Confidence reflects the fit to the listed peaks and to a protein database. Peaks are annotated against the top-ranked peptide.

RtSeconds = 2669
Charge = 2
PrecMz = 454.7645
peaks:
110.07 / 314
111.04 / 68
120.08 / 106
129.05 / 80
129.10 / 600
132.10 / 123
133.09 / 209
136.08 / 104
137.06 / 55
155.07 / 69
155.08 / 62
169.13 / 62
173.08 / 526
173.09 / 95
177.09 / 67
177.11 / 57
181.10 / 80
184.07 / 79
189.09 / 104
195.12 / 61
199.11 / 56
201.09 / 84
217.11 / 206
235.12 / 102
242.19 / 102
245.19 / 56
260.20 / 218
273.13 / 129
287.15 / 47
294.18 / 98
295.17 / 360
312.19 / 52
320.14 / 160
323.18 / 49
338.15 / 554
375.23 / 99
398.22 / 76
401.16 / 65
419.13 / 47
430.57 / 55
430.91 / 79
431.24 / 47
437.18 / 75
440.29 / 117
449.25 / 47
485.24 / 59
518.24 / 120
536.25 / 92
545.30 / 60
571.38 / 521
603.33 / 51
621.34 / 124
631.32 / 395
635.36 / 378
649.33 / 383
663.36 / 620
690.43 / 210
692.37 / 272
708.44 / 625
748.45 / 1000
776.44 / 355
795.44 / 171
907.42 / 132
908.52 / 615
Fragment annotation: 110.07 immonium H; 132.10 y1; 173.09 a2; 201.09 b2; 242.19 y2-H2O; 260.20 y2; 294.18 PTI-H2O internal; 312.19 PTI internal; 320.14 b3-H2O; 338.15 b3; 440.29 PTIK internal; 449.25 HPTI internal; 518.24 b5-H2O; 536.25 b5; 571.38 y5; 621.34 a6; 631.32 b6-H2O; 649.33 b6; 690.43 y6-H2O; 708.44 y6; 908.52 prec
Assignment: AEHPTIKI - confident, 99%
Elemental formula: C41H69N11O12 | Calculated mass: 907.5127 Da | Explained intensity: 42% | Protein: Probable E3 ubiquitin-protein ligase HERC4 (HERC4, Q5GLZ8) | Location: 964-971 | Protein's organism: Homo sapiens | Measured neutral mass: 907.514 Da

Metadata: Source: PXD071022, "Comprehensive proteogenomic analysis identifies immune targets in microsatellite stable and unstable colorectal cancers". Organism: Homo sapiens. Sample details: material: primary tumor tissue (large intestine); clinical group: mucinous adenocarcinoma; extract: HLA class I peptides (W6/32 immunoprecipitation). Was there a digestion step? No, the peptides were measured without protease treatment. These spectra were measured on Orbitrap Ascend.